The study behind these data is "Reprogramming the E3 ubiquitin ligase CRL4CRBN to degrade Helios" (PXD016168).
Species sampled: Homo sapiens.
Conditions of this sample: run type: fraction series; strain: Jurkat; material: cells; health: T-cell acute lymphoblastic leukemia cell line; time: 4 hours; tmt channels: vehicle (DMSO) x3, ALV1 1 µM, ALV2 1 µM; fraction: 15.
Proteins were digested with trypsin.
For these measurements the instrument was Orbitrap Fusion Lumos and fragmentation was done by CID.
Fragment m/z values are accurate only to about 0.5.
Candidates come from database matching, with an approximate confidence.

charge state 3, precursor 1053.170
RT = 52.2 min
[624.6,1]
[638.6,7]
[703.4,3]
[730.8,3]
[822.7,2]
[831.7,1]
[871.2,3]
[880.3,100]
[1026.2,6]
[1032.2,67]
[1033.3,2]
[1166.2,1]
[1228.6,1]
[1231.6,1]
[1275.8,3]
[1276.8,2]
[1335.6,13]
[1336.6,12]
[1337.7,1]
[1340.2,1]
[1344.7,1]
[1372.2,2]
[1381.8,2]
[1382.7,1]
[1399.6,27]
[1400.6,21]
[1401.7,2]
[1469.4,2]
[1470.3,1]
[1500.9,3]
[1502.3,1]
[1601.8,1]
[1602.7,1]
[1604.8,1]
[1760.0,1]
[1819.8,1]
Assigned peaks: 880.3 -> b(13)(2+), 1399.6 -> y(14), 1400.6 -> y(14) M+1, 638.6 -> b(8)(2+), 1275.8 -> b(8), 730.8 -> b(10)(2+), 703.4 -> b(4), 871.2 -> b(13)-18(2+), 1276.8 -> b(8) M+1, 1602.7 -> y(16) M+1, 1601.8 -> y(16)
Candidates, best first:
1. (+229.16)-WSAEASGK(+229.16)PSPSDPGSGTATMM(+15.99)NSSSR (prob. 0.50)
2. (+229.16)-WSAEASGK(+229.16)PSPSDPGSGTATM(+15.99)MNSSSR (prob. 0.40)
The peaks do not settle the modification site.
Species: Homo sapiens
Observed mass: 3156.488 Da